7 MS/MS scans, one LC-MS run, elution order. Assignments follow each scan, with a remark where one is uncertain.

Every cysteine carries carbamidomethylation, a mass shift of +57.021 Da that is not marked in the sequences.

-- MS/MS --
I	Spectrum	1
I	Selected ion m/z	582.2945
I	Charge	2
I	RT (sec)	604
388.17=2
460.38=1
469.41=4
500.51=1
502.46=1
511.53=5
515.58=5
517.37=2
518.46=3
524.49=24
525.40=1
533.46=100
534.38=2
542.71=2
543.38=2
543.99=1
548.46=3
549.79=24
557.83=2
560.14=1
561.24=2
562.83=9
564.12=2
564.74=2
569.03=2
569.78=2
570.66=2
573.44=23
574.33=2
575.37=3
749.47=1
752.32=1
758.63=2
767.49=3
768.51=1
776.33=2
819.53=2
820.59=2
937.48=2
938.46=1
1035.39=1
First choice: KTS(ph)GPPKGPSK
Probability correct: 60%
Competing matches: KT(ph)SGPPKGPSK 25%
Ion assignments (best match): y4 388.17 | y8 767.49 | y10^2 518.46 | y10-H3PO4 937.48 | y10-H3PO4^2 469.41 | precursor-H3PO4^2 533.46 | precursor-H2O^2 573.44 | y8 isotope 768.51

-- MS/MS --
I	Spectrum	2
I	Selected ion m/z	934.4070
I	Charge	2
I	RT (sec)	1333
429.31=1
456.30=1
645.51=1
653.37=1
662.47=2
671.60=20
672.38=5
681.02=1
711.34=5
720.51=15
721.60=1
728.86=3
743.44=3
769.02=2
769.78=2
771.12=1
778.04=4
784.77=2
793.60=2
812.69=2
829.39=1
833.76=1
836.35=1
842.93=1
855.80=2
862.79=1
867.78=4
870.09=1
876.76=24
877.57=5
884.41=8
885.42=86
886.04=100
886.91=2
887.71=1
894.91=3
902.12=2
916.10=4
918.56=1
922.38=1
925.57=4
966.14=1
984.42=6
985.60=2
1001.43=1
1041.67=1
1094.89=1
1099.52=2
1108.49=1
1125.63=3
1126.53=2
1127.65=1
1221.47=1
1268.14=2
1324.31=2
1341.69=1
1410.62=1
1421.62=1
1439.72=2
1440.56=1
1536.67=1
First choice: IAEDPSRDGPSPTSGS(ph)SK
Probability correct: 55%
Competing matches: IAEDPSRDGPSPTSGSS(ph)K 25%; IAEDPSRDGPSPTS(ph)GSSK 10%; IAEDPSRDGPSPT(ph)SGSSK 5%
Ion assignments (best match): y7 743.44 | y10 984.42 | y14^2 720.51 | y15^2 778.04 | b8 884.41 | b11 1125.63 | b13^2 662.47 | y7-H3PO4 645.51 | y14-H3PO4 1341.69 | y14-H3PO4^2 671.60 | y15-H3PO4^2 728.86 | y16-H3PO4^2 793.60 | b17-H3PO4^2 812.69 | precursor-H3PO4^2 885.42 | precursor-H2O^2 925.57 | y10 isotope 985.60 | b11 isotope 1126.53

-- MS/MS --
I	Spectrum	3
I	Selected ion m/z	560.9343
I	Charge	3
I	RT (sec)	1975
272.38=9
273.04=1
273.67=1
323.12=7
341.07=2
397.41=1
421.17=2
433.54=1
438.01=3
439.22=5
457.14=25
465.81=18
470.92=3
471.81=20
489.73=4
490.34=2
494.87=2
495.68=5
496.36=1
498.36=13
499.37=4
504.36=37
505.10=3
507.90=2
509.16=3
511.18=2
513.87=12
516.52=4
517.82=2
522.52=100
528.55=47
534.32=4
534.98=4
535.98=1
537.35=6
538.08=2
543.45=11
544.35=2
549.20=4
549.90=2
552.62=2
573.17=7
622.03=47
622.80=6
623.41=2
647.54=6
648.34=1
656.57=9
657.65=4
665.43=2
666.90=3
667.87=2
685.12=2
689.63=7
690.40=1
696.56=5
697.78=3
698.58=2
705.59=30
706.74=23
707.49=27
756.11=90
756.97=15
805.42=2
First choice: AVTS(ph)PPRVKS(ph)PEPR
Probability correct: 95%
Competing matches: none close
Ion assignments: y4 498.36 | y5 665.43 | y10^2 622.03 | y12^2 756.11 | y12^3 504.36 | b4 439.22 | b9^2 509.16 | b10-H3PO4^2 543.45 | y2 or b3 272.38 | b12-H3PO4^2 or y11-H3PO4^2 656.57 | y11^2 or b12^2 705.59 | precursor-H3PO4^3 528.55 | y4 isotope 499.37

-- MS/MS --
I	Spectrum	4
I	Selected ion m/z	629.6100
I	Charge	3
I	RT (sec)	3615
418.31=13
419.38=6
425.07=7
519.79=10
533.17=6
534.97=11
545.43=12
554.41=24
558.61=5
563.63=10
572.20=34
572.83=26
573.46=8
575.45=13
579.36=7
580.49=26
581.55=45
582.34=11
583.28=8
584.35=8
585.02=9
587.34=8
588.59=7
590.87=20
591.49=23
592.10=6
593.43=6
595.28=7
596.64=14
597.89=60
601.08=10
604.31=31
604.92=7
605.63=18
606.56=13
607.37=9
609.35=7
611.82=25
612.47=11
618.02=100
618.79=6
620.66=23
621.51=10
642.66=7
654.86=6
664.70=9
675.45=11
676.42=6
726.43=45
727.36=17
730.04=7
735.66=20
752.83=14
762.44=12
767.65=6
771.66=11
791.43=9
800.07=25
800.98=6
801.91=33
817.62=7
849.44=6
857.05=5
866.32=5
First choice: RSS(ph)PAFPGGTSSAWENR
Probability correct: 80%
Competing matches: RS(ph)SPAFPGGTSSAWENR 20%
Ion assignments (best match): y3 418.31 | y4 604.31 | y5 675.45 | y6 762.44 | y7 849.44 | y11^2 581.55 | y12^2 654.86 | b5 579.36 | b6 726.43 | b10^2 519.79 | b11^2 563.63 | b14^2 735.66 | b15^2 800.07 | y4-NH3 587.34 | b12-H2O^2 597.89 | b13-H3PO4^2 593.43 | y5 isotope 676.42 | b6 isotope 727.36

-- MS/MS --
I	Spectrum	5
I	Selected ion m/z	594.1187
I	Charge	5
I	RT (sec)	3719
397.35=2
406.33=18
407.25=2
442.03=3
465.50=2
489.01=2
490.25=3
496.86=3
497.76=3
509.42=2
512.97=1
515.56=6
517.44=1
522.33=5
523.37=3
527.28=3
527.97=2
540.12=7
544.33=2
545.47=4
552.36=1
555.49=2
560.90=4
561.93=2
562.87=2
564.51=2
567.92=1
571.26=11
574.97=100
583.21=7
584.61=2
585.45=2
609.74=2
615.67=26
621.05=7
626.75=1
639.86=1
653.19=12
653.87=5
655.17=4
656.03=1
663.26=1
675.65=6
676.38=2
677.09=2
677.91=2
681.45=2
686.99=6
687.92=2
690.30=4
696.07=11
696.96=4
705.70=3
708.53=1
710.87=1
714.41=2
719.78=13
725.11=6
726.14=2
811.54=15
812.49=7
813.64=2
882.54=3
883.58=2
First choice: RPAS(ph)EPHVVPQAVKPAVIQAPSETHIK
Probability correct: 90%
Competing matches: none close
Ion assignments: y6 714.41 | y7 811.54 | y7^2 406.33 | y8 882.54 | b17^3 615.67 | b18^3 653.19 | b20^3 719.78 | y13^2 or b19^3 696.07 | precursor-H3PO4^5 574.97 | y7 isotope 812.49 | y8 isotope 883.58

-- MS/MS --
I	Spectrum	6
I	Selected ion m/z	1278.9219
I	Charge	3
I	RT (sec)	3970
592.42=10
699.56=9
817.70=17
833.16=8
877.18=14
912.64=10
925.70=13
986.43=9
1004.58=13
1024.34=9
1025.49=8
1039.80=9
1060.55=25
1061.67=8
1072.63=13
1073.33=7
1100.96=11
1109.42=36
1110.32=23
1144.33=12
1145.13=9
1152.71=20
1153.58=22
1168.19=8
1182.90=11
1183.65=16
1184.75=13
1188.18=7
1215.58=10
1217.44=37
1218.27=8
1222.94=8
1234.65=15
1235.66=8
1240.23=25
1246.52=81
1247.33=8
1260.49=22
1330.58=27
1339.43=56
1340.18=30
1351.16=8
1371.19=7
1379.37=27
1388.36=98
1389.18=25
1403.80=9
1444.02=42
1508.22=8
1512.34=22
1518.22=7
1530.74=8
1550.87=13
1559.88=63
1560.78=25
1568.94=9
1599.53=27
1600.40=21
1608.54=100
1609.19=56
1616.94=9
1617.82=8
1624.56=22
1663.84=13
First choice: SSSTQEPSQQPASSGASPLSASEGPES(ph)PGSSRPSVAGLR
Probability correct: 80%
Competing matches: SSSTQEPSQQPASSGASPLSAS(ph)EGPESPGSSRPSVAGLR 10%
Ion assignments (best match): y7 699.56 | y12 1183.65 | y20^2 1004.58 | y22^2 1109.42 | y25^2 1217.44 | y26^2 1260.49 | y29^2 1388.36 | y32^2 1559.88 | y33^2 1608.54 | y33^3 1072.63 | b10 1060.55 | b16 1530.74 | b29^2 1403.80 | b32^2 1568.94 | y17-H3PO4^2 833.16 | y25-H3PO4^2 1168.19 | y28^2 or y29-H3PO4^2 1339.43 | precursor-H3PO4^3 1246.52 | b10 isotope 1061.67 | y12 isotope 1184.75

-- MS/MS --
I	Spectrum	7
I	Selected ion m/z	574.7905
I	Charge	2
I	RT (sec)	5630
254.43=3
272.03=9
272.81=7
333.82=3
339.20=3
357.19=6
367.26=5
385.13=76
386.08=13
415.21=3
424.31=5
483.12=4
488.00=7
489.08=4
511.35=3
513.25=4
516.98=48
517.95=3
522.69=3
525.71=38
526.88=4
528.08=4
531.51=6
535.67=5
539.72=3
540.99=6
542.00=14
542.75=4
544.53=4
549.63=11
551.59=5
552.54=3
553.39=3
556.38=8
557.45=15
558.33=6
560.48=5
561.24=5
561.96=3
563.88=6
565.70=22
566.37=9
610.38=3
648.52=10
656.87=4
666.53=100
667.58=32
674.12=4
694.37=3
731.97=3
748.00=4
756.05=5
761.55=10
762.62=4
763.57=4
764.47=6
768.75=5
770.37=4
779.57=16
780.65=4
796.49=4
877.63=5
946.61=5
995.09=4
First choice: DSS(ph)LPALLPR
Probability correct: 80%
Competing matches: DS(ph)SLPALLPR 15%
Ion assignments (best match): y6 666.53 | b4 483.12 | b7 764.47 | b8 877.63 | y6-H2O 648.52 | y7-H2O 761.55 | b6-H3PO4 553.39 | b3-H3PO4 or y2 272.03 | y3 or b4-H3PO4 385.13 | y7 or b8-H3PO4 779.57 | precursor-H3PO4^2 525.71 | precursor-H2O^2 565.70 | y6 isotope 667.58

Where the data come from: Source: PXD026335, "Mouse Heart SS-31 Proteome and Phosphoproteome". Organism(s): Mus musculus. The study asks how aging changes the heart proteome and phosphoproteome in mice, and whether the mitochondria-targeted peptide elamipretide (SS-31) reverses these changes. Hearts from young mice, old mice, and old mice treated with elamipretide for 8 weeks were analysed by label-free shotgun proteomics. Experimental condition: material: heart; extract: phosphopeptide enrichment (Fe-IMAC); method: LTQ Orbitrap Velos, CID ion trap MS/MS. The digest was prepared with trypsin. Peptides were fragmented with CID. Fragments were measured at unit resolution, so match them within 0.5 m/z.